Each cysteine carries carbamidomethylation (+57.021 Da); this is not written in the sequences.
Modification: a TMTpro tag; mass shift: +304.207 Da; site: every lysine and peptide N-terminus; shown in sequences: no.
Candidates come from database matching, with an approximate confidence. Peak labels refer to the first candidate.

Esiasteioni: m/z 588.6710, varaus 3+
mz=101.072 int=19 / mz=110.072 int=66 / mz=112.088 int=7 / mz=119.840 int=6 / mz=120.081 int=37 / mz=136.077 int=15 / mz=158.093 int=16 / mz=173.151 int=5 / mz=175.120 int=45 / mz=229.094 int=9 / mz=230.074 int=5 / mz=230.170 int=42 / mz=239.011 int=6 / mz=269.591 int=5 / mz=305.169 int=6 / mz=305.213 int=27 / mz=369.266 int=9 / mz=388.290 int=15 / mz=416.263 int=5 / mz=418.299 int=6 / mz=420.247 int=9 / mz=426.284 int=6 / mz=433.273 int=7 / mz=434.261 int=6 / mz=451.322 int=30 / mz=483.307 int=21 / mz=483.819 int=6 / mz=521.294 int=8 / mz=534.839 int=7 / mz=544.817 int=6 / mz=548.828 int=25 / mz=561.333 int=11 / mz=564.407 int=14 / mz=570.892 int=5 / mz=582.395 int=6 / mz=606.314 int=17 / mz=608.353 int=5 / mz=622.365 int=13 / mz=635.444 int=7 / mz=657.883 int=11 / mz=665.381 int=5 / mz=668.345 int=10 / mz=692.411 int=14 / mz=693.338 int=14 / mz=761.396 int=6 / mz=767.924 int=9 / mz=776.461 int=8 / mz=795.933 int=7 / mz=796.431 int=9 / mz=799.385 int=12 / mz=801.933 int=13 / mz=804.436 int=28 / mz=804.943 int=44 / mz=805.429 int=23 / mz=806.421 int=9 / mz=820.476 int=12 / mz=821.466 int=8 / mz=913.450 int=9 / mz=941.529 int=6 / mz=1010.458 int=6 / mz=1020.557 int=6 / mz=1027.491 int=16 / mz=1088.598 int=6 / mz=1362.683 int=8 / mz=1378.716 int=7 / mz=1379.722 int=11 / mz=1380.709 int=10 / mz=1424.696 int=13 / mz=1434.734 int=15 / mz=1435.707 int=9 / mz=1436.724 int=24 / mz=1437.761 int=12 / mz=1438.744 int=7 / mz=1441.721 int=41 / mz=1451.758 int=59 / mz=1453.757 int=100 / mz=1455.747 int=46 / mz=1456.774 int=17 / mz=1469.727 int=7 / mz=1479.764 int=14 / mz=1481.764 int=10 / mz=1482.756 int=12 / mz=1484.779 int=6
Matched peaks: 175.12 = y1 +R; 521.29 = y4 +AQF; 668.35 = y5 +F; 799.39 = y6 +M; 913.45 = y7 +N; 1027.49 = y8 +N; 369.27 = b1++ +K; 426.28 = b2++ +N; 483.31 = b3++ +N; 548.83 = b4++ +M; 622.37 = b5++ +F; 657.88 = b6++ +A; 158.09 = y1-NH3; 1010.46 = y8-NH3; 101.07 = Q immonium; 112.09 = R-NH3 immonium; 120.08 = F immonium
Suggested sequence: KNNMFAQFR
Match probability: 99%
Modifications: only the fixed ones
Chemical formula: C67[13C]14H128N18[15N]4O19S
Calculated mass: 1762.9798 Da
Precursor mass error: +6.4 ppm
Matched intensity: 21%
Backbone bonds with an ion: 7 of 8
From protein: Exocyst complex component 6B (Exoc6b, A6H5Z3)
Residues: 776-784
Organism: Mus musculus
Neutral mass: 1762.991 Da

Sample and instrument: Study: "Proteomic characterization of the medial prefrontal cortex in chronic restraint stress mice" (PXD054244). Organism: Mus musculus. Conditions of this sample: material: medial prefrontal cortex. Proteins were proteolysed with trypsin. Recorded on Orbitrap Fusion Lumos.